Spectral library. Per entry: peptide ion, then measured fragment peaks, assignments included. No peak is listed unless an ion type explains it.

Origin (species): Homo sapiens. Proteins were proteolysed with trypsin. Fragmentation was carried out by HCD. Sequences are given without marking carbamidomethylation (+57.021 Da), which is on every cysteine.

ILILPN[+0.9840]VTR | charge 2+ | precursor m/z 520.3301
175.119|8.4 [y1]
199.180|76.1 [a2]
227.175|90.4 [b2]
259.139|2.5 [y2-NH3]
294.158|15.0 [y5 2+]
340.259|25.6 [b3]
490.263|4.6 [y4]
570.289|7.4 [y5-NH3]
587.315|92.6 [y5]
700.398|54.2 [y6]
813.482|100.0 [y7]
926.565|12.6 [y8]
P(correct): 99%